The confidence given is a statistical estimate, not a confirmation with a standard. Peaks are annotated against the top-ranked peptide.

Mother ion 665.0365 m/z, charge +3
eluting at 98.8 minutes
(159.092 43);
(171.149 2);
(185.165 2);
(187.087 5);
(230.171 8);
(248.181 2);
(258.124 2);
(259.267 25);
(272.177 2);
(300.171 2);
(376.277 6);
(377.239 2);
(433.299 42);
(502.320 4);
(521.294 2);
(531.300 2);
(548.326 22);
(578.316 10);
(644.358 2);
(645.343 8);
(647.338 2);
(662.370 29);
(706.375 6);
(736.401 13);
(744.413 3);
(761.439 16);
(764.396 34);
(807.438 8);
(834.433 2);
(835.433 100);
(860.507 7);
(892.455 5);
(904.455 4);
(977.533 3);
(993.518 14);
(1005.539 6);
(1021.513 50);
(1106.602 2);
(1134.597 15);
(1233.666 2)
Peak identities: 376.277 y1 +K(tmt) | 433.299 y2 +G | 377.239 b1 +(tmt)-F | 521.294 b3 +GS | 578.316 b4 +G | 764.396 b5 +W | 835.433 b6 +A | 1021.513 b7 +W | 1134.597 b8 +L | 1233.666 b9 +V | 644.358 y4-NH3 | 736.401 a5 | 807.438 a6 | 993.518 a7 | 1106.602 a8 | 258.124 int. WA | 272.177 int. WL-CO | 300.171 int. WL | 159.092 immonium W | 230.171 cleaved tag
Assignment: (tmt)-FGSGWAWLVVNNGK(tmt)
Reliability: highly likely
Mods: a TMT 6/10/11-plex tag on the N-terminus and a TMT 6/10/11-plex tag on K14
Molecular formula: C89[13C]8H143N21[15N]2O22
Mass error: -5.5 ppm
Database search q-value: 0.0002
Organism: Bacillus subtilis
Observed mass: 1992.088 Da
Stretches of unproven order: G2-S3, V10-N12

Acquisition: Source organism: Bacillus subtilis PY79. Sample details: strain: PY79; material: mature spores; extract: high pH reversed-phase peptide fraction; fraction: 8. Proteolysis was carried out with trypsin. Instrument used: Orbitrap Fusion.